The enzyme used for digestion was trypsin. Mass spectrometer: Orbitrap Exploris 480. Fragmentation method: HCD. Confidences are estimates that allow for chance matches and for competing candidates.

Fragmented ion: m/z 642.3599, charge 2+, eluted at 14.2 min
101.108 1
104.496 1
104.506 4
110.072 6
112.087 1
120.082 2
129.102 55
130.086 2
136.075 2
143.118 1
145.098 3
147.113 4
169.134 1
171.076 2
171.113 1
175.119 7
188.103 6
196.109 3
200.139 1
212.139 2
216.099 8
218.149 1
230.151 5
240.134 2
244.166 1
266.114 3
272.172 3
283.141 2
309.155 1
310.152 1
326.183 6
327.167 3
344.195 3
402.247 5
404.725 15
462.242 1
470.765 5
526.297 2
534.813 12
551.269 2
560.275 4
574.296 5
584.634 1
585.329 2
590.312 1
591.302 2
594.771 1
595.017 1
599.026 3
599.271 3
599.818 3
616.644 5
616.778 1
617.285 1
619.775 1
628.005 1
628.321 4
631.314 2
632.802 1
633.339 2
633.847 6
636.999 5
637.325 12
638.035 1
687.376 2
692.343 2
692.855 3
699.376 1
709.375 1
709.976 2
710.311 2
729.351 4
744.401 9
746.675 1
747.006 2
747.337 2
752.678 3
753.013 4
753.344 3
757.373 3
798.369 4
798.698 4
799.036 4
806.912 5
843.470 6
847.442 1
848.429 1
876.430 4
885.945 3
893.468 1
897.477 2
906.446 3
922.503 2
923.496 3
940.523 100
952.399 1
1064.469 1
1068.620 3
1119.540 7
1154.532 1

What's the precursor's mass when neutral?
Applying (m/z − 1.00728) × 2 yields 1282.705 Da.

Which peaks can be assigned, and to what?
y(1) +R (175.119), y(3) +NL (402.247), y(5) +GD (574.296), y(6) +I (687.376), y(7) +G (744.401), y(8) +V (843.470), y(9) +P (940.523), y(9)²⁺ (470.765), y(10) +K (1068.620), y(10)²⁺ (534.813), b(2) +NT (216.099), b(3) +K (344.195), y(9)-NH3 (923.496), y(10)-NH3²⁺ (526.297), b(3)-H2O (326.183), b(3)-NH3 (327.167), a(2) (188.103), parent-NH3²⁺ (633.847), internal GI-CO (143.118), internal GI (171.113), internal TK-H2O (212.139), internal TK (230.151), immonium K (101.108), immonium R-NH3 (112.087)

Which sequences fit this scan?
{"NTKPVGIGDNLR": 0.99}

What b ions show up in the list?
b2 and b3.